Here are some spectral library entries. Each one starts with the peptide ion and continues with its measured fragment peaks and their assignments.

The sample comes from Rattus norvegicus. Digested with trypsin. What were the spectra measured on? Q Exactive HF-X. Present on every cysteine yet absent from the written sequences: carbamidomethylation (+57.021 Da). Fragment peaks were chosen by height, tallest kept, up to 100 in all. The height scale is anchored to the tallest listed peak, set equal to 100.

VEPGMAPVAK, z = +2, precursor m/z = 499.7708
(70.07, 100) [Imm-P];(72.08, 72) [Imm-V];(84.08, 15) [Imm-K-NH3];(86.10, 18);(102.06, 7) [Imm-E];(113.41, 3);(127.09, 4) [internal-PG-CO];(129.10, 19) [y1-H2O];(130.09, 10) [y1-NH3];(136.08, 5)
(141.10, 4) [internal-AP-CO];(147.11, 18) [y1];(155.08, 17) [internal-PG];(159.08, 6);(169.10, 3) [internal-AP];(183.11, 4);(186.91, 3);(187.11, 8);(200.14, 4) [y2-H2O];(201.12, 79) [a2]
(209.09, 5);(218.15, 20) [y2];(226.95, 13);(228.54, 4);(229.12, 31) [b2];(245.77, 4);(268.17, 5) [internal-APV];(286.12, 9) [internal-PGM];(357.16, 21) [internal-PGMA];(363.49, 4)
(385.71, 48) [y8++];(393.26, 4);(414.27, 36) [y4];(454.21, 4) [internal-PGMAP];(485.31, 12) [y5];(525.29, 4);(553.28, 11) [internal-PGMAPV];(616.35, 9) [y6];(624.31, 5);(639.72, 3)
(673.37, 38) [y7];(715.13, 3);(729.31, 3);(770.42, 32) [y8];(954.55, 6);(954.65, 7)
Conf.: 99%

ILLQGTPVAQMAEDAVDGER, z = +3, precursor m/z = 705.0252
(153.56, 8);(169.13, 25) [internal-PV-CO];(175.09, 15) [internal-MA-CO];(175.12, 22) [y1];(181.10, 9) [y3++];(184.11, 8);(188.75, 9);(189.55, 7);(197.13, 18) [internal-PV];(199.18, 41) [a2]
(200.10, 45) [internal-AQ];(201.09, 15) [internal-AE];(203.08, 11) [internal-MA];(214.16, 11) [internal-LQ-CO];(227.18, 51) [b2];(242.15, 21) [internal-LQ];(245.08, 8) [internal-ED];(255.75, 8);(268.17, 15) [internal-PVA];(316.11, 14) [internal-AED]
(326.14, 9);(332.13, 11) [internal-MAE];(355.24, 10) [internal-LLQ];(361.18, 100) [y3];(361.21, 14);(377.85, 8);(387.15, 9) [internal-AEDA];(396.22, 23) [internal-PVAQ];(402.22, 8);(404.79, 9)
(444.05, 9);(476.21, 37) [y4];(495.29, 11);(513.30, 10);(575.28, 38) [y5];(608.38, 28) [b6-H2O];(626.39, 27) [b6];(646.32, 53) [y6];(719.05, 10);(761.34, 58) [y7]
(804.50, 12) [b8-H2O];(822.51, 25) [b8];(890.38, 45) [y8];(961.42, 69) [y9];(972.18, 8);(1021.60, 14) [b10];(1058.51, 9);(1092.46, 25) [y10];(1221.51, 8)
Conf.: 99%

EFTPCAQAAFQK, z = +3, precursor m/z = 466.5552
(97.07, 6);(101.07, 47) [Imm-Q];(102.06, 7) [a1];(110.07, 8);(115.09, 45);(116.02, 48);(116.96, 4);(120.08, 100) [Imm-F];(129.07, 9);(129.10, 44) [y1-H2O]
(130.09, 16) [y1-NH3];(131.73, 4);(133.04, 27) [Imm-C(cam)];(136.08, 20);(143.08, 20);(143.12, 8);(147.11, 34) [y1];(155.08, 8);(157.10, 4);(165.10, 20)
(167.08, 14);(171.11, 6);(171.14, 4);(175.09, 6);(186.09, 10);(186.99, 5);(191.12, 7);(192.10, 5);(199.11, 6);(200.10, 15)
(204.13, 7);(218.15, 8);(219.11, 6);(226.14, 4);(227.70, 8);(230.10, 34);(231.11, 39);(237.12, 40);(238.12, 8);(239.15, 6)
(240.13, 12);(244.21, 18);(249.12, 30) [a2];(257.16, 17) [y2-H2O];(258.09, 42);(258.14, 37) [y2-NH3];(259.11, 19) [b2-H2O];(261.97, 17);(268.13, 5);(271.14, 8) [internal-AQA]
(275.17, 23) [y2];(276.13, 26);(277.12, 14) [b2];(290.15, 5) [internal-AAF];(329.13, 19) [internal-PCA];(332.16, 5);(346.15, 14);(360.16, 20) [b3-H2O];(372.16, 4);(373.19, 8)
(378.17, 13) [b3];(401.18, 7);(406.21, 10);(407.74, 9);(418.21, 8) [internal-QAAF];(422.24, 37) [y3];(439.20, 8);(453.30, 5);(457.19, 12) [internal-PCAQ];(462.22, 5) [y8++]
(493.28, 35) [y4];(508.22, 6);(526.23, 5);(528.22, 5) [internal-PCAQA];(544.24, 8);(564.31, 42) [y5];(576.31, 5);(600.27, 7);(675.35, 16) [y6-NH3];(691.34, 19)
(692.37, 8) [y6];(717.43, 9);(763.41, 9) [y7];(790.41, 9);(814.48, 9);(923.44, 8) [y8];(1145.97, 5)
Conf.: 99%